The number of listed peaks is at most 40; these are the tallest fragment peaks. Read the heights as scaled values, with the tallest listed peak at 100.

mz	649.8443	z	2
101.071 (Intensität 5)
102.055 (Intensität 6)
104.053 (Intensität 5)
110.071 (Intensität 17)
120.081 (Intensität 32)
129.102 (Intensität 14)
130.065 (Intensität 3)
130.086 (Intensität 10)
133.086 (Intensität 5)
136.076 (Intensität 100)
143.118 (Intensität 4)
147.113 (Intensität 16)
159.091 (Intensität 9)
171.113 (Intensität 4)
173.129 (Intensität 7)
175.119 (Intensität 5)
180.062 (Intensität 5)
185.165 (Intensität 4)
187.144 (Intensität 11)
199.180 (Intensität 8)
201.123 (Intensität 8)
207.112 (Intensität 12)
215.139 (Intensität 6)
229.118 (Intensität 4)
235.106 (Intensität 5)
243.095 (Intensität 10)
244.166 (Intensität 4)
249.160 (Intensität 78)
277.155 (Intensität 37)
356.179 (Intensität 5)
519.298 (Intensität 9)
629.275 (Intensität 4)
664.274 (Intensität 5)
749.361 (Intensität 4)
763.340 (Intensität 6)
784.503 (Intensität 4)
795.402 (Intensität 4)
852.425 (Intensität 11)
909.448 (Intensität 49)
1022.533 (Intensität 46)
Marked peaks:
y1 +K 147.11
y4 +C[Carbamidomethyl]LV 519.30
y6 +FE 795.40
y7 +G 852.43
y8 +G 909.45
y9 +L 1022.53
b2 +YL 277.16
y1-H2O 129.10
y1-NH3 130.09
a2 249.16
int(LG-CO) 143.12
int(LG) 171.11
Imm-E 102.06
Imm-F 120.08
Imm-Y 136.08
Leading candidate: YLLGGFEC[Carbamidomethyl]LVK [0.99]
Mods: carbamidomethylation on C8
Molecular formula: C61H95N13O16S
Intensity explained: 72%
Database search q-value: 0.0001
Observed mass: 1297.674 Da
Stretches of unproven order: Y1-L2, F6-E7, C8-V10

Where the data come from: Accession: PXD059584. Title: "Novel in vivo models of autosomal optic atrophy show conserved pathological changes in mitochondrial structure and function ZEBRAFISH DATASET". Material from Danio rerio was analysed. Recorded for this sample: material: larval heads. The digestion used trypsin. MS instrument: Q Exactive. Note that fragments of known charge are reported as if singly charged.